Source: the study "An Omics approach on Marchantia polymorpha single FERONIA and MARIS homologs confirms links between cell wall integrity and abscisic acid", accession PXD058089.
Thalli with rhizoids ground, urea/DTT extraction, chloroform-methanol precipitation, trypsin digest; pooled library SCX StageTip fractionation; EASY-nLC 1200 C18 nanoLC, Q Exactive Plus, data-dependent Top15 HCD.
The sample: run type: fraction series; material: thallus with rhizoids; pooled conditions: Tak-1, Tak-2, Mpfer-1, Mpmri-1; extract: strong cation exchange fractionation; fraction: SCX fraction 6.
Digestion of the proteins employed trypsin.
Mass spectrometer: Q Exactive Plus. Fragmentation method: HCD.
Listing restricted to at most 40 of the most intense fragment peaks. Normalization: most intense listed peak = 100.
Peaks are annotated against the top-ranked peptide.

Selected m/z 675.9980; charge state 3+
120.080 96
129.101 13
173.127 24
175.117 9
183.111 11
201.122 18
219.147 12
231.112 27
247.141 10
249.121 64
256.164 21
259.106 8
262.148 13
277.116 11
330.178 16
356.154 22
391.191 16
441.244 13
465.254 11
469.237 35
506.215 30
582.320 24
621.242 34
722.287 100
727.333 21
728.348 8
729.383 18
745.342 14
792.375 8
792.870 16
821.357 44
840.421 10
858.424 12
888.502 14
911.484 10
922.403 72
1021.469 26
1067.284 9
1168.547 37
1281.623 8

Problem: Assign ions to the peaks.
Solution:
175.12  y(1)
262.15  y(2)
391.19  y(3)
506.22  y(4)
621.24  y(5)
722.29  y(6)
821.36  y(7)
922.40  y(8)
1021.47  y(9)
1168.55  y(10)
1281.62  y(11)
277.12  b(2)
745.34  b(7)
858.42  b(8)
259.11  b(2)-H2O
356.15  b(3)-H2O
727.33  b(7)-H2O
840.42  b(8)-H2O
249.12  a(2)
173.13  internal VT-CO
183.11  internal VT-H2O
201.12  internal VT
219.15  internal FV-CO
247.14  internal FV
469.24  internal PGSNI
582.32  internal PGSNII
120.08  F immonium

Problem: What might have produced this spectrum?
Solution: {"EFPGSNIIFVTVTDDESR": 0.99}